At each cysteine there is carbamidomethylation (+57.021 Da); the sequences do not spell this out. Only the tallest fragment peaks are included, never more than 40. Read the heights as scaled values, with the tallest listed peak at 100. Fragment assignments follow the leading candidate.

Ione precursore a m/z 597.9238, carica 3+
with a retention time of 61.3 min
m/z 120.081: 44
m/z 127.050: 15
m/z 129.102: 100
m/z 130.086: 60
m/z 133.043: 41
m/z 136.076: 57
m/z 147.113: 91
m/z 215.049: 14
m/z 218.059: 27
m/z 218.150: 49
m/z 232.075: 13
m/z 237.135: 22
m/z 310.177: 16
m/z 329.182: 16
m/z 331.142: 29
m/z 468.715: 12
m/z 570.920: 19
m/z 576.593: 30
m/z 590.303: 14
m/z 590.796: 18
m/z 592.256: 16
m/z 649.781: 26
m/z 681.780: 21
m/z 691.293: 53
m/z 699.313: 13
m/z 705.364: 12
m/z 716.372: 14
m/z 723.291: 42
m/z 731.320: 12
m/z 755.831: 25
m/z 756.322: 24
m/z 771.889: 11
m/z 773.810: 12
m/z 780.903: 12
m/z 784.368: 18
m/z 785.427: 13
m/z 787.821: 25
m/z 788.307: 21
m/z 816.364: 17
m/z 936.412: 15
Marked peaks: 129.102 -> y(1)-H2O; 130.086 -> y(1)-NH3; 133.043 -> a(1); 136.076 -> immonium Y; 147.113 -> y(1); 218.059 -> b(2); 218.150 -> y(2); 329.182 -> y(3)-H2O; 331.142 -> b(3); 576.593 -> p-CH4SO(3+); 592.256 -> p-NH3(3+); 649.781 -> y(11)-CH4SO(2+); 681.780 -> y(11)(2+); 699.313 -> y(12)-CH4SO(2+); 731.320 -> y(12)(2+); 784.368 -> y(14)-CH4SO(2+); 816.364 -> y(14)(2+)
Shortlist: {"CGLVPVM[Oxidation]VEQYDEAK and a calcium ion in place of two protons (+37.947 Da), position not fixed by the fragments": "40%", "another sequence or form": "60%"}
Observed mass: 1790.750 Da

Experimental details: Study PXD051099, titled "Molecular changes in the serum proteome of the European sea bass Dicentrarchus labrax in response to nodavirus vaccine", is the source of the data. This one is from Dicentrarchus labrax. Experimental condition: material: blood serum. The enzyme used for digestion was trypsin. Instrument = Orbitrap Exploris 480.